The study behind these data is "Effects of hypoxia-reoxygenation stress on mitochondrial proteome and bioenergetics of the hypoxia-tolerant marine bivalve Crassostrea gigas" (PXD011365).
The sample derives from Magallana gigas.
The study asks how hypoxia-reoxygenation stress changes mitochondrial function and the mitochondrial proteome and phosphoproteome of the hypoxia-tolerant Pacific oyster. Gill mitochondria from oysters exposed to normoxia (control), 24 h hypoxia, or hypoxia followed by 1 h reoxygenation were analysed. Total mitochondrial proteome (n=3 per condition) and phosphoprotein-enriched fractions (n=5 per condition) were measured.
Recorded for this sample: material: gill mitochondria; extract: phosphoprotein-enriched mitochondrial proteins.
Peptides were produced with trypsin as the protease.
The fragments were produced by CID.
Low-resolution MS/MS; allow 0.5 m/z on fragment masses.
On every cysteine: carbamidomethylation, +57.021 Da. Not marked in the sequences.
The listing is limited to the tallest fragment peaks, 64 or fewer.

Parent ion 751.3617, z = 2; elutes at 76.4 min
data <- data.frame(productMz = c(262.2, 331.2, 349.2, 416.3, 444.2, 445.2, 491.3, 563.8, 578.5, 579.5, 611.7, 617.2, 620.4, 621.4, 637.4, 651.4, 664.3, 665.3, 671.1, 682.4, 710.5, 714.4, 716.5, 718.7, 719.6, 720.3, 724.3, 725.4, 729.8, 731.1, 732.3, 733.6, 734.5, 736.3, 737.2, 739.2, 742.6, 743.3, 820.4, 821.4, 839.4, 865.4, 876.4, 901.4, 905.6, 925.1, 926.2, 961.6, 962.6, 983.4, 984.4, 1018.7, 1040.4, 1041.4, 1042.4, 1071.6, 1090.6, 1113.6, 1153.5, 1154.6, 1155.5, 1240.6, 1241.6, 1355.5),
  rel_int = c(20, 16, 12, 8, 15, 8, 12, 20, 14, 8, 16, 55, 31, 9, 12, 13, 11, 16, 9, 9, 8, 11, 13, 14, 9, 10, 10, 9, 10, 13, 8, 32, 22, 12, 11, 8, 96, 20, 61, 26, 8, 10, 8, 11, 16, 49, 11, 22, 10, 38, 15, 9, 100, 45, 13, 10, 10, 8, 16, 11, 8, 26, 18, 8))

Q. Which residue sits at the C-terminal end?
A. K (lysine).

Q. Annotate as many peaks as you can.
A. 1040.4 (y10), 742.6 (prec-H2O^2+), 820.4 (y8), 1041.4 (y10 M+1), 983.4 (y9), 620.4 (y6), 1240.6 (y12), 821.4 (y8 M+1), 262.2 (b2), 1241.6 (y12 M+1), 331.2 (b3-H2O), 1153.5 (y11), 665.3 (b6-NH3), 984.4 (y9 M+1), 444.2 (b4-H2O), 349.2 (b3), 491.3 (y5), 736.3 (b7-NH3), 1154.6 (y11 M+1), 664.3 (b6-H2O), 865.4 (b8-NH3), 682.4 (b6), 621.4 (y6 M+1), 1355.5 (b13)

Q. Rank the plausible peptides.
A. FNSLGYAEESSGLK 0.99

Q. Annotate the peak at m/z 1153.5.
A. The peak at m/z 1153.5 is the ion y11, which here means the last 11 residues (LGYAEESSGLK), charge 1+.